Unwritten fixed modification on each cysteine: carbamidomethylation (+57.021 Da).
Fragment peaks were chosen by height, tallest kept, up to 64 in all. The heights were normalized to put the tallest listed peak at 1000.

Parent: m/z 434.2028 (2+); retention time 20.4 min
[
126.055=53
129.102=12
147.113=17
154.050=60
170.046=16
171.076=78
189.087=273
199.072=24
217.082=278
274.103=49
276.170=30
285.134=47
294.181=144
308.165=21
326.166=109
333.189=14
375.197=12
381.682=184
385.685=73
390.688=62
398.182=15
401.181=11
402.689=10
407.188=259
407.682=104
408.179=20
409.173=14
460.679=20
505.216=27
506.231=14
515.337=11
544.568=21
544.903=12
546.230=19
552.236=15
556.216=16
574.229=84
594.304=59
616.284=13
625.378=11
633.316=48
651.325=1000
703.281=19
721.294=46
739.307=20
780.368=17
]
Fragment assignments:
- y1, 147.11
- y2, 294.18
- y4, 594.30
- y5, 651.33
- y5^2, 326.17
- y6, 780.37
- y6^2, 390.69
- b2, 217.08
- b3, 274.10
- b5, 574.23
- b6, 721.29
- y1-H2O, 129.10
- y2-H2O, 276.17
- y6-H2O^2, 381.68
- b2-H2O, 199.07
- b5-H2O, 556.22
- b6-H2O, 703.28
- a2, 189.09
- a5, 546.23
- int. HF, 285.13
- int. GYHF, 505.22
Putative peptide: SEGYHFK
Reliability: 95%
Elemental formula: C40H54N10O12; Theoretical neutral mass: 866.3923 Da; Precursor mass error: -1.4 ppm; Intensity explained: 73%; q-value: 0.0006; From protein: Serine-repeat antigen protein 6 (SERA6, Q9TY96); Residues: 238-244; Taxon: Plasmodium falciparum; Neutral mass: 866.391 Da; Cleavage: one end was not made by the enzyme; Residues the ladder does not order: Y4-H5

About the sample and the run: Organism: Plasmodium falciparum 3D7. The study examines how the malaria parasite egress protease SERA6 is activated at egress. Internally HA-tagged SERA6 (SERA6-mTAP) was immunoprecipitated from schizonts sampled over the course of egress. Coomassie-stained gel bands were analysed by peptide mapping to define the processed SERA6 species and co-purifying proteins. Schizont lysates were immunoprecipitated with anti-HA magnetic beads, separated by SDS-PAGE, and Coomassie bands were excised and digested in-gel with trypsin. Nano-LC on a C18 EasySpray column, DDA on an Orbitrap Fusion Lumos. Sample details: material: schizonts (in human erythrocytes); extract: anti-HA immunoprecipitate, SDS-PAGE gel band; fraction: gel band A. The digesting enzyme was trypsin. Measured on Orbitrap Fusion Lumos (CID).